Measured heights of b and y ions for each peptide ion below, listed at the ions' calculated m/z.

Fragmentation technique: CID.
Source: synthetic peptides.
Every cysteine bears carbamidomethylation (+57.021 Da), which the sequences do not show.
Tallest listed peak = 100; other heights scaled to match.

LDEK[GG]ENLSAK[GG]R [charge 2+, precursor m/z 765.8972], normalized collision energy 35
229.118 -- 1 b2
358.161 -- 2 b3
417.257 -- 22 y2
488.294 -- 32 y3
575.326 -- 100 y4
587.320 -- 34 y8++
600.299 -- 20 b4
651.842 -- 35 y9++
678.841 -- 3 b10++
688.410 -- 25 y5
709.355 -- 66 y10++
729.341 -- 27 b5
802.453 -- 53 y6
843.384 -- 10 b6
931.496 -- 49 y7
956.468 -- 37 b7
1043.500 -- 11 b8
1114.537 -- 10 b9
1173.633 -- 5 y8
1356.675 -- 16 b10

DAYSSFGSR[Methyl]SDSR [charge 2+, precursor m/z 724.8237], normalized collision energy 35
262.151 -- 43 y2
350.135 -- 2 b3
361.183 -- 1 y6++
377.178 -- 1 y3
389.694 -- 2 y7++
437.167 -- 2 b4
463.228 -- 3 y8++
464.210 -- 5 y4
493.222 -- 1 b9++
506.744 -- 6 y9++
536.738 -- 6 b10++
550.260 -- 9 y10++
594.252 -- 12 b11++
631.792 -- 9 y11++
634.327 -- 4 y5
637.768 -- 4 b12++
667.310 -- 90 y12++
671.267 -- 7 b6
985.437 -- 4 b9
1012.481 -- 1 y9
1072.469 -- 16 b10
1099.513 -- 3 y10
1187.496 -- 100 b11
1274.528 -- 2 b12

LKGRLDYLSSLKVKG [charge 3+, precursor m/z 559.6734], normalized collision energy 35
204.134 -- 6 y2
228.158 -- 5 b4++
242.186 -- 5 b2
272.694 -- 3 y5++
284.700 -- 2 b5++
299.208 -- 3 b3
303.203 -- 3 y3
316.211 -- 3 y6++
342.214 -- 12 b6++
359.727 -- 9 y7++
416.269 -- 6 y8++
423.745 -- 7 b7++
431.298 -- 8 y4
455.309 -- 4 b4
480.287 -- 44 b8++
497.800 -- 14 y9++
523.803 -- 18 b9++
544.382 -- 17 y5
567.319 -- 11 b10++
568.393 -- 3 b5
611.856 -- 2 y11++
623.861 -- 7 b11++
631.414 -- 13 y6
683.420 -- 14 b6
687.909 -- 9 b12++
689.906 -- 3 y12++
718.446 -- 100 y7
737.443 -- 13 b13++
782.464 -- 12 y14++
801.490 -- 3 b14++
831.530 -- 5 y8
846.483 -- 7 b7
959.567 -- 6 b8
994.593 -- 4 y9
1133.631 -- 2 b10
1246.715 -- 1 b11

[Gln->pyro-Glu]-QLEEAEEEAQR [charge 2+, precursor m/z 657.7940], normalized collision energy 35
225.123 -- 8 b2
303.178 -- 30 y2
316.654 -- 1 y5++
354.166 -- 27 b3
374.215 -- 53 y3
381.175 -- 6 y6++
416.693 -- 7 y7++
481.215 -- 18 y8++
483.209 -- 47 b4
503.257 -- 64 y4
545.736 -- 19 y9++
554.246 -- 78 b5
602.278 -- 4 y10++
632.300 -- 100 y5
683.288 -- 54 b6
761.342 -- 79 y6
812.331 -- 37 b7
832.380 -- 53 y7
941.373 -- 40 b8
961.422 -- 12 y8
1012.411 -- 40 b9
1140.469 -- 8 b10

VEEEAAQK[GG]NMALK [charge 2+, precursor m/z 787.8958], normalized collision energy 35
229.118 -- 7 b2
260.197 -- 16 y2
331.234 -- 24 y3
358.161 -- 13 b3
462.274 -- 21 y4
473.761 -- 2 y7++
487.203 -- 15 b4
500.241 -- 4 b8++
509.279 -- 6 y8++
544.798 -- 7 y9++
557.262 -- 2 b9++
558.241 -- 16 b5
576.317 -- 74 y5
609.319 -- 12 y10++
622.782 -- 2 b10++
629.278 -- 25 b6
658.301 -- 7 b11++
673.840 -- 56 y11++
714.843 -- 4 b12++
738.362 -- 18 y12++
757.336 -- 29 b7
818.455 -- 86 y6
946.514 -- 75 y7
999.474 -- 29 b8
1017.551 -- 100 y8
1088.588 -- 65 y9
1113.517 -- 10 b9
1217.631 -- 19 y10
1244.558 -- 18 b10
1315.595 -- 25 b11
1346.673 -- 11 y11
1428.679 -- 35 b12

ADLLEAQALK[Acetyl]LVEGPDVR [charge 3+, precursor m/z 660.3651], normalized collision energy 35
243.637 -- 2 y4++
272.148 -- 1 y5++
274.187 -- 14 y2
300.155 -- 4 b3
336.669 -- 1 y6++
386.203 -- 4 y7++
389.214 -- 1 y3
413.239 -- 5 b4
442.745 -- 5 y8++
486.267 -- 38 y4
527.798 -- 7 y9++
542.282 -- 14 b5
543.289 -- 100 y5
548.306 -- 44 b10++
584.340 -- 5 y10++
604.848 -- 79 b11++
613.319 -- 9 b6
619.859 -- 5 y11++
654.382 -- 13 b12++
672.331 -- 87 y6
683.888 -- 6 y12++
719.407 -- 70 y13++
741.378 -- 14 b7
747.414 -- 33 b14++
771.400 -- 16 y7
783.928 -- 2 y14++
795.940 -- 2 b15++
812.415 -- 10 b8
840.470 -- 7 y15++
853.454 -- 4 b16++
884.484 -- 10 y8
902.988 -- 2 b17++
925.499 -- 13 b9
954.525 -- 1 y17++
1095.604 -- 28 b10
1208.688 -- 23 b11
1307.757 -- 1 b12

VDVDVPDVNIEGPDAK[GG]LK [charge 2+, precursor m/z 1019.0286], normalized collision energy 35
314.171 -- 3 b3
429.198 -- 23 b4
502.335 -- 3 y3
528.266 -- 17 b5
573.372 -- 10 y4
625.319 -- 3 b6
649.359 -- 1 y11++
740.346 -- 4 b7
755.399 -- 39 y13++
785.452 -- 10 y6
804.933 -- 13 y14++
839.415 -- 7 b8
842.473 -- 37 y7
862.447 -- 4 y15++
911.981 -- 15 y16++
945.976 -- 2 b17++
953.457 -- 10 b9
969.494 -- 1 y17++
971.516 -- 24 y8
1066.542 -- 7 b10
1084.600 -- 11 y9
1195.584 -- 6 b11
1198.643 -- 29 y10
1252.606 -- 2 b12
1297.711 -- 8 y11
1412.738 -- 3 y12
1464.685 -- 2 b14
1509.791 -- 100 y13
1535.722 -- 1 b15
1608.859 -- 2 y14
1777.860 -- 2 b16